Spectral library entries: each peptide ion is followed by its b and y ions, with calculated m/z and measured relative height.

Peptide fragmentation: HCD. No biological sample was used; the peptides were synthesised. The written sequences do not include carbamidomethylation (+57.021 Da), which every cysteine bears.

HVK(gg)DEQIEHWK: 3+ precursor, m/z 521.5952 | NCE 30
pk 147.113 42 (y_1)
pk 235.629 8 (y_3²⁺)
pk 237.135 52 (b_2)
pk 240.140 3 (b_3²⁺)
pk 297.653 11 (b_4²⁺)
pk 300.150 3 (y_4²⁺)
pk 333.192 80 (y_2)
pk 356.692 16 (y_5²⁺)
pk 362.175 24 (b_5²⁺)
pk 420.722 4 (y_6²⁺)
pk 426.204 32 (b_6²⁺)
pk 470.251 52 (y_3)
pk 479.272 6 (b_3)
pk 482.746 7 (b_7²⁺)
pk 485.243 15 (y_7²⁺)
pk 594.299 42 (b_4)
pk 599.294 100 (y_4)
pk 615.797 31 (b_9²⁺)
pk 663.826 21 (y_9²⁺)
pk 708.836 10 (b_10²⁺)
pk 712.378 90 (y_5)
pk 723.342 27 (b_5)
pk 840.436 16 (y_6)
pk 851.401 38 (b_6)
pk 964.485 6 (b_7)
pk 969.479 6 (y_7)
pk 1084.506 6 (y_8)
pk 1093.527 12 (b_8)

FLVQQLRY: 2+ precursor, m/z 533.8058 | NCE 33
pk 182.081 8 (y_1)
pk 261.160 42 (b_2)
pk 338.182 6 (y_2)
pk 354.195 2 (y_5²⁺)
pk 360.228 3 (b_3)
pk 403.730 2 (y_6²⁺)
pk 451.266 8 (y_3)
pk 579.325 27 (y_4)
pk 707.383 61 (y_5)
pk 806.452 100 (y_6)
pk 919.536 14 (y_7)

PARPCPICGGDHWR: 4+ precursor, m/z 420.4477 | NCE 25
pk 163.103 3 (b_3²⁺)
pk 169.097 4 (b_2)
pk 175.119 9 (y_1)
pk 211.629 1 (b_4²⁺)
pk 243.114 3 (y_6³⁺)
pk 249.632 23 (y_3²⁺)
pk 291.644 39 (b_5²⁺)
pk 296.457 2 (y_7³⁺)
pk 307.146 4 (y_4²⁺)
pk 325.198 7 (b_3)
pk 335.656 5 (y_5²⁺)
pk 340.171 15 (b_6²⁺)
pk 361.198 26 (y_2)
pk 364.167 16 (y_6²⁺)
pk 366.503 9 (y_9³⁺)
pk 396.713 10 (b_7²⁺)
pk 422.251 3 (b_4)
pk 440.198 2 (b_12³⁺)
pk 444.182 73 (y_7²⁺)
pk 452.198 4 (y_11³⁺)
pk 476.728 4 (b_8²⁺)
pk 498.257 21 (y_3)
pk 500.725 10 (y_8²⁺)
pk 504.231 14 (y_12³⁺)
pk 505.239 4 (b_9²⁺)
pk 527.910 100 (y_13³⁺)
pk 533.750 2 (b_10²⁺)
pk 549.251 30 (y_9²⁺)
pk 582.282 25 (b_5)
pk 591.263 7 (b_11²⁺)
pk 613.284 5 (y_4)
pk 629.266 2 (y_10²⁺)
pk 670.306 8 (y_5)
pk 677.793 3 (y_11²⁺)
pk 727.327 27 (y_6)
pk 792.419 8 (b_7)
pk 887.358 27 (y_7)
pk 1000.442 2 (y_8)
pk 1097.495 2 (y_9)

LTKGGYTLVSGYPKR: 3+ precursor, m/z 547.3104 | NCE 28
pk 175.119 7 (y_1)
pk 200.637 3 (y_3²⁺)
pk 215.139 9 (b_2)
pk 282.169 2 (y_4²⁺)
pk 310.679 5 (y_5²⁺)
pk 343.234 2 (b_3)
pk 354.195 27 (y_6²⁺)
pk 361.198 4 (b_7²⁺)
pk 400.267 25 (y_3)
pk 403.730 23 (y_7²⁺)
pk 417.740 7 (b_8²⁺)
pk 457.277 1 (b_5)
pk 460.272 4 (y_8²⁺)
pk 467.274 2 (b_9²⁺)
pk 510.795 6 (y_9²⁺)
pk 563.330 8 (y_4)
pk 592.327 3 (y_10²⁺)
pk 620.352 46 (y_5)
pk 620.838 4 (y_11²⁺)
pk 649.349 30 (y_12²⁺)
pk 707.383 100 (y_6)
pk 713.396 35 (y_13²⁺)
pk 721.388 25 (b_7)
pk 763.920 9 (y_14²⁺)
pk 806.452 30 (y_7)
pk 834.472 30 (b_8)
pk 919.536 4 (y_8)
pk 933.540 3 (b_9)
pk 1020.572 2 (b_10)
pk 1077.594 1 (b_11)

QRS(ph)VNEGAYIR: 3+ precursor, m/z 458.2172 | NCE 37
pk 175.119 80 (y_1)
pk 285.167 17 (b_2)
pk 288.203 52 (y_2)
pk 451.266 100 (y_3)
pk 461.243 4 (y_8²⁺)
pk 522.303 44 (y_4)
pk 579.325 91 (y_5)
pk 708.367 23 (y_6)

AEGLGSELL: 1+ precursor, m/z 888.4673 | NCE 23
pk 245.186 3 (y_2)
pk 258.108 4 (b_3)
pk 371.193 6 (b_4)
pk 374.229 1 (y_3)
pk 428.214 7 (b_5)
pk 461.261 4 (y_4)
pk 515.246 15 (b_6)
pk 518.282 13 (y_5)
pk 631.366 8 (y_6)
pk 644.289 65 (b_7)
pk 688.388 40 (y_7)
pk 757.373 100 (b_8)
pk 817.430 2 (y_8)

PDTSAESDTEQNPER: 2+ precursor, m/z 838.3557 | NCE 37
pk 175.119 30 (y_1)
pk 213.087 100 (b_2)
pk 304.162 2 (y_2)
pk 314.135 47 (b_3)
pk 401.167 8 (b_4)
pk 401.214 46 (y_3)
pk 472.204 7 (b_5)
pk 515.257 20 (y_4)
pk 601.246 6 (b_6)
pk 643.316 31 (y_5)
pk 688.278 2 (b_7)
pk 772.358 15 (y_6)
pk 803.305 3 (b_8)
pk 873.406 69 (y_7)
pk 988.433 26 (y_8)
pk 1075.465 79 (y_9)
pk 1204.508 51 (y_10)
pk 1275.545 38 (y_11)
pk 1362.577 29 (y_12)
pk 1463.625 20 (y_13)
pk 1578.651 15 (y_14)

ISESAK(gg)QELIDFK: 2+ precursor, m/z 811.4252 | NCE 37
pk 147.113 45 (y_1)
pk 201.123 17 (b_2)
pk 294.181 100 (y_2)
pk 330.166 4 (b_3)
pk 409.208 62 (y_3)
pk 417.198 5 (b_4)
pk 488.235 6 (b_5)
pk 522.292 24 (y_4)
pk 567.811 4 (y_8²⁺)
pk 635.376 25 (y_5)
pk 730.373 4 (b_6)
pk 764.419 28 (y_6)
pk 892.477 26 (y_7)
pk 987.474 5 (b_8)
pk 1100.558 6 (b_9)
pk 1134.615 16 (y_8)
pk 1205.652 6 (y_9)
pk 1292.684 11 (y_10)

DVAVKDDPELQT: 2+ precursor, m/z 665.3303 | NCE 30
pk 120.066 11 (y_1)
pk 215.103 54 (b_2)
pk 248.124 38 (y_2)
pk 286.140 50 (b_3)
pk 361.208 6 (y_3)
pk 385.208 19 (b_4)
pk 420.709 3 (b_8²⁺)
pk 485.230 9 (b_9²⁺)
pk 513.303 2 (b_5)
pk 541.772 5 (b_10²⁺)
pk 587.304 8 (y_5)
pk 628.330 8 (b_6)
pk 743.357 34 (b_7)
pk 840.410 5 (b_8)
pk 945.452 10 (y_8)
pk 969.452 100 (b_9)
pk 1044.521 6 (y_9)
pk 1082.536 45 (b_10)
pk 1115.558 12 (y_10)

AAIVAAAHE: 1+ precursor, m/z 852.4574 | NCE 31
pk 143.081 3 (b_2)
pk 256.166 25 (b_3)
pk 285.119 100 (y_2)
pk 355.234 18 (b_4)
pk 356.156 47 (y_3)
pk 426.271 28 (b_5)
pk 427.194 31 (y_4)
pk 497.308 43 (b_6)
pk 498.231 36 (y_5)
pk 568.345 31 (b_7)
pk 597.299 14 (y_6)
pk 705.404 27 (b_8)
pk 710.383 9 (y_7)

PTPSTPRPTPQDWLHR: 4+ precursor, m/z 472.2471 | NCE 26
pk 156.593 2 (y_2²⁺)
pk 175.119 5 (y_1)
pk 199.108 27 (b_2)
pk 306.174 5 (y_4²⁺)
pk 312.178 10 (y_2)
pk 369.201 3 (b_7²⁺)
pk 425.262 15 (y_3)
pk 468.251 12 (b_9²⁺)
pk 476.243 4 (y_7²⁺)
pk 530.943 2 (y_13³⁺)
pk 563.294 100 (y_14³⁺)
pk 580.807 2 (b_11²⁺)
pk 596.976 9 (y_15³⁺)
pk 611.341 10 (y_4)
pk 638.320 8 (b_12²⁺)
pk 701.871 19 (y_11²⁺)
pk 726.368 11 (y_5)
pk 737.394 3 (b_7)
pk 752.394 15 (y_12²⁺)
pk 787.902 2 (b_14²⁺)
pk 795.910 33 (y_13²⁺)
pk 854.427 2 (y_6)

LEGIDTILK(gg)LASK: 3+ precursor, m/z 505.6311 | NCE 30
pk 147.113 18 (y_1)
pk 234.145 50 (y_2)
pk 243.134 45 (b_2)
pk 300.155 12 (b_3)
pk 305.182 36 (y_3)
pk 330.706 5 (y_5²⁺)
pk 387.248 29 (y_6²⁺)
pk 413.239 6 (b_4)
pk 418.266 48 (y_4)
pk 494.313 8 (y_8²⁺)
pk 528.266 7 (b_5)
pk 551.827 5 (y_9²⁺)
pk 629.314 22 (b_6)
pk 636.880 14 (y_11²⁺)
pk 660.404 67 (y_5)
pk 701.401 9 (y_12²⁺)
pk 742.398 12 (b_7)
pk 773.488 100 (y_6)
pk 886.572 18 (y_7)
pk 987.620 10 (y_8)
pk 1102.647 15 (y_9)